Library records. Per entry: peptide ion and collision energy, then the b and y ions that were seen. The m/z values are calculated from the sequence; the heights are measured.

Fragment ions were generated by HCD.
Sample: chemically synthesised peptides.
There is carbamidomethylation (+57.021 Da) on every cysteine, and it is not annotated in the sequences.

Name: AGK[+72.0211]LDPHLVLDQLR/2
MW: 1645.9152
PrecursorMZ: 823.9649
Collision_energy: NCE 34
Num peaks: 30
129.07 2 b(2)
175.12 17 y(1)
288.20 3 y(2)
329.18 71 b(3)
416.26 29 y(3)
442.27 4 b(4)
497.30 16 y(8)^2
502.28 6 b(9)^2
531.29 9 y(4)
545.82 25 y(9)^2
557.29 7 b(5)
603.34 2 y(10)^2
644.37 20 y(5)
654.35 1 b(6)
659.88 2 y(11)^2
743.44 36 y(6)
759.94 2 y(12)^2
788.45 3 y(13)^2
791.40 7 b(7)
856.53 41 y(7)
904.49 20 b(8)
993.58 12 y(8)
1003.56 13 b(9)
1090.64 100 y(9)
1116.64 2 b(10)
1205.66 22 y(10)
1231.67 4 b(11)
1318.75 9 y(11)
1359.73 1 b(12)
1472.81 1 b(13)

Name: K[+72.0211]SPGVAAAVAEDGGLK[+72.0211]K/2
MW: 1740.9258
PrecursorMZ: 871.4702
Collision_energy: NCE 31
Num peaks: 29
147.11 43 y(1)
288.16 52 b(2)
347.23 45 y(2)
442.23 12 b(4)
460.31 12 y(3)
494.77 3 y(9)^2
517.33 5 y(4)
527.28 11 b(11)^2
541.30 46 b(5)
574.36 57 y(5)
612.34 11 b(6)
683.37 5 b(7)
689.38 36 y(6)
727.90 83 y(15)^2
754.41 4 b(8)
771.41 3 y(16)^2
818.43 39 y(7)
889.46 69 y(8)
924.51 4 b(10)
988.53 69 y(9)
1059.57 100 y(10)
1130.61 34 y(11)
1168.58 3 b(12)
1201.64 72 y(12)
1282.63 3 b(14)
1300.71 9 y(13)
1357.73 6 y(14)
1395.71 5 b(15)
1454.78 45 y(15)

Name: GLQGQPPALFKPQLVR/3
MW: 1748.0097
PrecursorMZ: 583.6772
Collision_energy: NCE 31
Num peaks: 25
171.11 27 b(2)
175.12 30 y(1)
299.17 9 b(3)
356.19 8 b(4)
387.27 1 y(3)
444.28 1 y(7)^2
484.25 6 b(5)
500.82 2 y(8)^2
515.33 1 y(4)
569.32 1 b(11)^2
581.30 4 b(6)
584.86 40 y(10)^2
612.38 13 y(5)
633.39 100 y(11)^2
697.42 2 y(12)^2
725.93 8 y(13)^2
740.48 6 y(6)
749.39 1 b(8)
789.96 3 y(14)^2
846.50 1 y(15)^2
887.55 4 y(7)
1000.63 2 y(8)
1071.67 4 y(9)
1168.72 5 y(10)
1265.77 5 y(11)

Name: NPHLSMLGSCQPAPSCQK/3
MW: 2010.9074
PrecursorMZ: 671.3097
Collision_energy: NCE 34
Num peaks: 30
147.11 6 y(1)
212.10 3 b(2)
275.17 3 y(2)
310.15 10 y(5)^2
349.16 5 b(3)
394.19 8 y(7)^2
397.20 3 b(7)^2
425.72 2 b(8)^2
435.20 9 y(3)
462.25 6 b(4)
469.23 6 b(9)^2
522.23 8 y(4)
549.28 5 b(5)
610.26 1 y(11)^2
613.28 1 b(11)^2
619.29 100 y(5)
661.80 23 b(12)^2
680.32 12 b(6)
690.32 18 y(6)
697.32 2 b(13)^2
787.38 96 y(7)
789.36 7 b(15)^2
793.40 16 b(7)
850.42 14 b(8)
869.38 1 b(16)^2
937.46 11 b(9)
949.44 1 y(17)^2
1075.47 1 y(9)
1097.49 3 b(10)
1225.55 4 b(11)

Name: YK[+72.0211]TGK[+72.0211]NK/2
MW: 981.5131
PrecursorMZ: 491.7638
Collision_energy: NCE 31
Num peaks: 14
147.11 7 y(1)
261.16 16 y(2)
310.17 1 y(5)^2
361.69 1 b(5)^2
364.19 27 b(2)
410.23 9 y(6)^2
461.27 6 y(3)
465.23 7 b(3)
518.29 23 y(4)
522.26 2 b(4)
619.34 100 y(5)
722.37 1 b(5)
819.46 22 y(6)
836.41 1 b(6)

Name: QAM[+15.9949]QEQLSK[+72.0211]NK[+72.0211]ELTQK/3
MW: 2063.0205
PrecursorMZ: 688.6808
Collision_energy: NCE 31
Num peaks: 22
147.11 100 y(1)
200.10 15 b(2)
275.17 28 y(2)
347.14 31 b(3)
376.22 31 y(3)
466.76 5 y(7)^2
475.20 12 b(4)
489.30 15 y(4)
566.81 3 y(8)^2
604.24 37 b(5)
618.35 50 y(5)
623.79 5 b(10)^2
732.30 45 b(6)
788.37 1 b(12)^2
818.46 18 y(6)
845.38 15 b(7)
932.41 14 b(8)
932.50 65 y(7)
968.49 9 y(15)^2
1132.53 5 b(9)
1132.62 28 y(8)
1219.65 28 y(9)

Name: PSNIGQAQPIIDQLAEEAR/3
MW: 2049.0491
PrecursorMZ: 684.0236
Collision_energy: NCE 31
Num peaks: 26
175.12 70 y(1)
185.09 23 b(2)
246.16 100 y(2)
344.68 3 y(6)^2
375.20 38 y(3)
412.22 25 b(4)
469.24 6 b(5)
504.24 15 y(4)
575.28 75 y(5)
597.30 59 b(6)
627.84 9 y(11)^2
668.34 22 b(7)
688.36 22 y(6)
791.42 1 y(14)^2
796.39 64 b(8)
816.42 41 y(7)
876.47 10 y(16)^2
893.45 1 b(9)
931.45 75 y(8)
1006.53 13 b(10)
1044.53 72 y(9)
1119.62 3 b(11)
1157.62 5 y(10)
1234.64 1 b(12)
1254.67 41 y(11)
1362.70 2 b(13)

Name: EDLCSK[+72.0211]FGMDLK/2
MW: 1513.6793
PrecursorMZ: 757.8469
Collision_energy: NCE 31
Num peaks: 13
147.11 58 y(1)
245.08 100 b(2)
260.20 59 y(2)
358.16 25 b(3)
375.22 51 y(3)
499.25 19 y(8)^2
506.26 14 y(4)
563.29 63 y(5)
635.81 8 y(10)^2
710.35 76 y(6)
910.47 32 y(7)
997.50 85 y(8)
1009.43 1 b(8)

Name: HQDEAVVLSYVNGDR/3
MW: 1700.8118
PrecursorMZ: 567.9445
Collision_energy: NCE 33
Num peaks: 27
175.12 24 y(1)
255.60 1 b(4)^2
266.12 12 b(2)
290.15 3 y(2)
291.12 1 b(5)^2
340.65 6 b(6)^2
347.17 10 y(3)
362.17 1 y(6)^2
381.15 6 b(3)
390.19 4 b(7)^2
446.73 2 b(8)^2
461.21 37 y(4)
462.23 1 y(8)^2
490.25 1 b(9)^2
510.19 11 b(4)
511.77 1 y(9)^2
560.28 47 y(5)
581.23 45 b(5)
680.30 100 b(6)
723.34 40 y(6)
764.36 4 b(14)^2
779.37 57 b(7)
810.37 90 y(7)
892.45 6 b(8)
923.46 34 y(8)
979.48 2 b(9)
1022.53 7 y(9)

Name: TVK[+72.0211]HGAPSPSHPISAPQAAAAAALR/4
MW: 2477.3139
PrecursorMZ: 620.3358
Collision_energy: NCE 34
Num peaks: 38
175.12 30 y(1)
201.12 4 b(2)
286.68 1 y(6)^2
288.20 23 y(2)
298.16 2 b(5)^2
333.68 2 b(6)^2
359.24 20 y(3)
401.24 8 b(3)
425.72 2 b(8)^2
430.28 53 y(4)
470.27 4 y(10)^2
501.31 85 y(5)
513.94 3 b(15)^3
538.30 7 b(4)
572.35 98 y(6)
586.30 11 b(11)^2
588.97 3 b(17)^3
595.32 3 b(5)
612.65 7 b(18)^3
634.82 4 b(12)^2
636.33 3 b(19)^3
643.39 55 y(7)
666.36 24 b(6)
691.36 18 b(13)^2
714.43 46 y(8)
734.88 19 b(14)^2
763.41 3 b(7)
770.40 100 b(15)^2
818.93 7 b(16)^2
842.48 6 y(9)
850.44 4 b(8)
882.96 38 b(17)^2
918.47 11 b(18)^2
953.99 4 b(19)^2
1034.53 5 b(10)
1171.59 21 b(11)
1381.72 3 b(13)
1539.79 5 b(15)

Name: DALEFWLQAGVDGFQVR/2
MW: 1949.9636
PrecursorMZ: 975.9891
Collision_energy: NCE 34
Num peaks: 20
175.12 37 y(1)
187.07 23 b(2)
274.19 6 y(2)
300.16 31 b(3)
402.25 6 y(3)
429.20 22 b(4)
549.31 4 y(4)
576.27 7 b(5)
606.34 100 y(5)
721.36 21 y(6)
762.35 9 b(6)
820.43 10 y(7)
875.43 5 b(7)
877.45 53 y(8)
948.49 59 y(9)
1076.55 44 y(10)
1189.63 59 y(11)
1375.71 35 y(12)
1522.78 14 y(13)
1651.82 5 y(14)

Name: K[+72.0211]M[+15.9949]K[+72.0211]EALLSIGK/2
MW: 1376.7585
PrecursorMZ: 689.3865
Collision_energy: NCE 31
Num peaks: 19
147.11 100 y(1)
204.13 89 y(2)
317.22 37 y(3)
348.16 31 b(2)
374.68 4 b(5)^2
404.25 65 y(4)
431.22 5 b(6)^2
517.33 29 y(5)
531.28 3 b(8)^2
630.42 28 y(6)
677.32 8 b(4)
701.46 20 y(7)
748.35 6 b(5)
830.50 21 y(8)
861.44 43 b(6)
974.52 26 b(7)
1030.61 35 y(9)
1061.55 16 b(8)
1177.65 2 y(10)